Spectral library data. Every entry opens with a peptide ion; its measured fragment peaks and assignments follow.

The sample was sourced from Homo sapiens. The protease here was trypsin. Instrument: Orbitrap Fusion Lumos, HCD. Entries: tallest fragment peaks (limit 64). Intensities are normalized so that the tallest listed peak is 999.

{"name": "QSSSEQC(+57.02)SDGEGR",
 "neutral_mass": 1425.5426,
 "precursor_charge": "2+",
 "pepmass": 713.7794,
 "mz": [114.024,114.856,119.694,129.066,129.102,147.111,175.118,181.060,198.087,199.071,216.097,226.117,232.140,279.925,285.078,372.224,385.843,418.204,516.972,620.266,704.769,780.293,891.319,908.353,1037.397,1124.416,1211.465,1298.491],
 "int": [114,138,130,190,126,170,178,174,310,252,223,268,475,196,205,999,176,885,215,528,464,688,463,511,392,323,693,324],
 "annotation": ["","","","","","","y1","","b2-H2O","b2-NH3","b2","","y2","","","","","y4","","y6","precursor-H2O++","y7","y8-NH3","y8","y9","y10","y11","y12"]}
Estimated probability: 0.99

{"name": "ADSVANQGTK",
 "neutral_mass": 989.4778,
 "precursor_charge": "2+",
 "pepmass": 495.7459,
 "mz": [110.071,115.086,129.066,129.102,130.086,136.075,141.065,141.102,147.112,155.081,159.076,159.113,173.092,175.119,183.076,187.071,187.107,187.144,201.087,203.066,226.118,240.098,243.109,244.165,248.160,255.108,256.093,256.129,258.144,259.141,272.172,274.103,284.125,305.182,309.156,314.142,327.166,355.161,372.224,415.230,416.215,433.241,478.247,486.236,486.736,530.257,547.284,566.229,600.310,601.296,617.289,618.321,631.340,717.389,718.380,725.432,777.375,786.404,789.413,791.356,792.369,804.420,812.390,919.449],
 "int": [47,48,41,266,63,47,217,50,124,53,155,212,95,80,45,229,68,35,44,35,59,30,30,93,49,32,207,35,31,30,45,154,42,129,65,30,157,45,132,40,70,90,35,37,50,69,246,33,50,89,43,999,58,177,103,36,41,37,43,55,48,314,30,54],
 "annotation": ["","","","y1-H2O","y1-NH3","","","","y1","","a2","int(SV-CO)","","","","b2","int(SV)","","","int(DS)","","","int(NQ)","","y2","","b3-H2O","","int(SVA)","","","b3","","y3","","","","b4-H2O","","y4-H2O","y4-NH3","y4","","","precursor-H2O++","y5-NH3","y5","","y6-H2O","y6-NH3","","y6","","y7","","","","y8-H2O","","","","y8","","y9"]}
Estimated probability: 0.99

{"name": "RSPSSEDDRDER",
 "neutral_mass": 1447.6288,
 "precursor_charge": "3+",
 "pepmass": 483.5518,
 "mz": [110.071,113.034,129.066,129.102,130.086,136.076,147.112,157.097,158.092,171.076,172.072,175.119,178.310,181.060,185.092,188.103,199.071,202.082,214.054,216.098,234.145,239.113,246.157,249.090,258.108,285.122,288.148,304.162,321.177,337.110,345.662,355.125,387.164,391.208,418.193,419.187,424.196,430.198,436.204,451.736,477.877,478.206,515.253,537.252,549.288,573.245,603.258,619.308,644.346,646.777,663.330,669.353,718.375,728.382,732.356,733.344,750.363,759.327,830.350,837.400,847.379,848.394,864.406,865.409],
 "int": [238,98,327,492,143,74,307,70,95,174,65,379,76,109,68,93,145,158,126,436,229,88,114,126,66,65,95,476,506,73,559,102,66,146,87,107,107,76,500,82,86,79,91,73,357,261,100,205,236,77,263,89,283,72,112,75,999,246,103,65,156,66,143,165],
 "annotation": ["","","","","","","","","y1-NH3","","","y1","","","","","","","","","","","","","","","y4++","y2","","","y5++","","int(DDR)","","","y3","","","","","precursor-NH3+++","","b5","","","b10++","y10++","","","y11++","","","","","","","","b7","","","","","",""]}
Estimated probability: 0.99

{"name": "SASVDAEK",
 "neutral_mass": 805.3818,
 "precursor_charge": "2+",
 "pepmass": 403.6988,
 "mz": [110.071,129.102,130.086,131.082,136.076,141.102,147.113,157.134,158.093,159.077,159.113,169.098,173.092,173.134,175.119,187.072,187.108,199.181,200.184,201.088,201.124,215.103,228.099,240.135,246.109,247.109,258.146,260.197,272.180,273.183,276.156,284.125,286.141,288.121,288.204,299.172,302.135,311.172,316.115,345.179,347.193,351.178,355.162,373.173,385.136,386.205,386.266,387.189,415.184,420.994,426.199,444.211,445.198,462.221,474.220,484.206,502.216,561.289,621.325,630.310,648.321,658.305,701.346,719.358],
 "int": [16,174,105,999,16,37,205,18,21,316,169,16,17,36,155,61,85,12,16,36,42,31,43,60,30,14,147,42,14,17,142,17,30,11,27,19,193,12,53,25,221,15,25,96,18,137,17,23,12,22,13,27,18,350,19,23,31,136,13,28,531,44,21,71],
 "annotation": ["","y1-H2O","y1-NH3","a2","","","y1","","","b2","int(SV-CO)","int(SV-H2O)","int(AE-CO)","","","int(DA)","int(SV)","","","int(AE)","","int(VD)","b3-H2O","","b3","","y2-H2O","","","","y2","int(SVD-H2O)","int(VDA)","","","","int(SVD)","","int(DAE)","b4","y3","y7-H2O++","","int(ASVD)","","","","","int(VDAE)","","","y4-H2O","y4-NH3","y4","","","","y5","","y6-H2O","y6","","y7-H2O","y7"]}
Estimated probability: 0.99

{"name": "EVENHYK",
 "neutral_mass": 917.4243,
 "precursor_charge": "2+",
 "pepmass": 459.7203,
 "mz": [110.071,114.055,129.065,129.102,130.086,133.043,147.112,158.092,175.119,181.060,183.112,198.086,199.071,201.123,204.134,210.025,211.107,215.138,218.149,226.082,229.118,230.059,240.134,243.134,244.092,244.166,248.160,258.145,276.154,301.130,310.175,314.172,329.182,335.099,347.193,363.141,373.170,381.151,390.198,447.234,450.716,477.822,505.228,513.164,516.162,527.209,544.239,546.232,561.275,562.248,574.274,627.191,641.246,642.240,656.298,659.264,672.304,676.289,690.318,770.298,787.317,788.312,805.333,819.337],
 "int": [279,409,100,999,406,303,881,196,377,142,942,110,113,808,187,267,136,162,824,234,118,139,93,306,223,101,116,390,203,111,275,94,105,145,152,224,168,239,394,198,183,150,144,103,269,106,148,135,178,721,94,107,105,117,176,221,252,605,487,153,243,337,249,129],
 "annotation": ["imm. H","","","y1-H2O","y1-NH3","","y1","","","","","","","a2","","","b2-H2O","","","","b2","","","","","","","","","","y2","","","","","int(ENH-H2O)","","int(ENH)","","y3","precursor-H2O++","","","","","","","","y4","","","","","","","","y5-H2O","","y5","","","","",""]}
Estimated probability: 0.98